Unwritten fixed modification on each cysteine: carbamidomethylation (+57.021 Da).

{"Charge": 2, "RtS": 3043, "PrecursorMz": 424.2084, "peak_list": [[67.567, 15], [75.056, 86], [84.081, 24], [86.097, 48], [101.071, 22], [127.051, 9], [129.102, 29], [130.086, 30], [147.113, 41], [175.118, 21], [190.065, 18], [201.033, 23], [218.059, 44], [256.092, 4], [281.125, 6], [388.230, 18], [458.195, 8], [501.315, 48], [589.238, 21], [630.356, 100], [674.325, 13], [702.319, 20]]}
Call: GCELNVR - very high, 98%
Molecular formula: C33H58N12O12S; Mass error: +0.5 ppm; Intensity explained: 46%; Source protein: Enoyl-[acyl-carrier-protein] reductase [NADH] (fabV, Q88E33); Position in protein: 20-26; Observed mass: 846.402 Da; Order not shown by the fragments: G1-C2, N5-V6
Peak annotations:
630.356 → y5
501.315 → y4
86.097 → imm. L/I
218.059 → b2
175.118 → y1
190.065 → a2
388.230 → y3

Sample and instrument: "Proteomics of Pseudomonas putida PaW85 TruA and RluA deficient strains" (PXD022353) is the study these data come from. The material is from Pseudomonas putida KT2440. Proteins were cut into peptides with trypsin. Recorded on LTQ Orbitrap XL.